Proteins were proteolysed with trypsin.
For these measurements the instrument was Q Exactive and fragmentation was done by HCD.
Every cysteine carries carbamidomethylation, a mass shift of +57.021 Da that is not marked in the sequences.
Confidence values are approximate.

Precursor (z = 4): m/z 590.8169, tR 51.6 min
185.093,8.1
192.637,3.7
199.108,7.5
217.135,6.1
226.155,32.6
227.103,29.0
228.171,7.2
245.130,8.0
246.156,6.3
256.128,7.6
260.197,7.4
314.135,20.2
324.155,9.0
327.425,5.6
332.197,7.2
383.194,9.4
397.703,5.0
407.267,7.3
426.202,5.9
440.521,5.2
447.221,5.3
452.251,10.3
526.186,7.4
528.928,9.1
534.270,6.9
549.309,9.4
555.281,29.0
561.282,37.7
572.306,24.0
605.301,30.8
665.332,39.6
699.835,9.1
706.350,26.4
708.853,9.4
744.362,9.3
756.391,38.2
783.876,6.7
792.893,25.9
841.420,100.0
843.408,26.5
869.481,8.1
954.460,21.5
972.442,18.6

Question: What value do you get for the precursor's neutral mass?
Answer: 2359.238 Da, which is the difference m/z − 1.00728 multiplied by 4.

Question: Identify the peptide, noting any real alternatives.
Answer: VKPKPEPPASPFLEHTSSGQAR (confidence 99%)

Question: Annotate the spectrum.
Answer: 246.156: y2 +AR, 605.301: y6, 706.350: y7 +T, 843.408: y8 +H, 972.442: y9 +E, 665.332: y12^2+ +PFL, 708.853: y13^2+ +S, 744.362: y14^2+ +A, 792.893: y15^2+ +P, 528.928: y15^3+, 841.420: y16^2+ +P, 561.282: y16^3+, 954.460: y18^2+ +PE, 228.171: b2 +VK, 534.270: y10-18^2+, 699.835: y13-18^2+, 185.093: int SP, 199.108: int PE-28, 217.135: int PF-28, 226.155: int KP, 227.103: int PE, 245.130: int PF, 256.128: int PAS, 324.155: int PEP, 452.251: int PKPE

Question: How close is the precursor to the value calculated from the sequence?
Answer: Calculation gives m/z 590.8144, hence an error of +4.3 ppm.